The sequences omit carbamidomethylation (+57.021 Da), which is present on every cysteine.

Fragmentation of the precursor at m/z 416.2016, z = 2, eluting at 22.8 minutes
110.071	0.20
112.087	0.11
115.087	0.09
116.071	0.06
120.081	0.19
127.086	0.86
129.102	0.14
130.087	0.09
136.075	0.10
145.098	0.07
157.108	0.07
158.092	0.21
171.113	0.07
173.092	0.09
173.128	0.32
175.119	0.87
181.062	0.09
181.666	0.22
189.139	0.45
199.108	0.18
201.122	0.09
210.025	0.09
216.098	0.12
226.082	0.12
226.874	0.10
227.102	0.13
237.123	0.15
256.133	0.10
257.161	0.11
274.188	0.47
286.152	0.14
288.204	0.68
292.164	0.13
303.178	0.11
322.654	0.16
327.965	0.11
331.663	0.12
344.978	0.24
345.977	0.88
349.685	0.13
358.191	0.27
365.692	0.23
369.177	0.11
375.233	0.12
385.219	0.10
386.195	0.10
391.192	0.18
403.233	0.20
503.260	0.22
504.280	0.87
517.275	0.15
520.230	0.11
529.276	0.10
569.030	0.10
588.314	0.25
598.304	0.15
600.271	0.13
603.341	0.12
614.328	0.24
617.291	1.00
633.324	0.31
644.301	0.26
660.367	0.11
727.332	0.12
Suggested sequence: NEANDLR
Match confidence: 95%
Formula: C32H54N12O14; Mass error: +0.5 ppm; Intensity explained: 20%; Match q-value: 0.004; Protein match: Uncharacterized protein Rv2082 (Rv2082, Q10690); Taxon: Mycobacterium tuberculosis; Order not shown by the fragments: N1-E2
Fragment annotation:
110.071	0.20 <?>
112.087	0.11 <Imm-R-NH3>
115.087	0.09 <?>
116.071	0.06 <?>
120.081	0.19 <?>
127.086	0.86 <?>
129.102	0.14 <?>
130.087	0.09 <?>
136.075	0.10 <?>
145.098	0.07 <?>
157.108	0.07 <y1-H2O>
158.092	0.21 <y1-NH3>
171.113	0.07 <?>
173.092	0.09 <?>
173.128	0.32 <?>
175.119	0.87 <y1>
181.062	0.09 <?>
181.666	0.22 <?>
189.139	0.45 <?>
199.108	0.18 <?>
201.122	0.09 <?>
210.025	0.09 <?>
216.098	0.12 <a2>
226.082	0.12 <b2-H2O>
226.874	0.10 <?>
227.102	0.13 <?>
237.123	0.15 <?>
256.133	0.10 <?>
257.161	0.11 <?>
274.188	0.47 <?>
286.152	0.14 <?>
288.204	0.68 <y2>
292.164	0.13 <?>
303.178	0.11 <?>
322.654	0.16 <?>
327.965	0.11 <?>
331.663	0.12 <?>
344.978	0.24 <?>
345.977	0.88 <?>
349.685	0.13 <?>
358.191	0.27 <?>
365.692	0.23 <?>
369.177	0.11 <?>
375.233	0.12 <?>
385.219	0.10 <y3-H2O>
386.195	0.10 <?>
391.192	0.18 <?>
403.233	0.20 <y3>
503.260	0.22 <?>
504.280	0.87 <?>
517.275	0.15 <y4>
520.230	0.11 <?>
529.276	0.10 <?>
569.030	0.10 <?>
588.314	0.25 <y5>
598.304	0.15 <?>
600.271	0.13 <?>
603.341	0.12 <?>
614.328	0.24 <?>
617.291	1.00 <?>
633.324	0.31 <?>
644.301	0.26 <?>
660.367	0.11 <?>
727.332	0.12 <?>

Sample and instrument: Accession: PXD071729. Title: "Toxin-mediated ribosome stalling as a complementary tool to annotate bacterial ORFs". Biological source: Mycobacterium tuberculosis H37Rv. The digesting enzyme was trypsin. Instrument = Orbitrap Eclipse.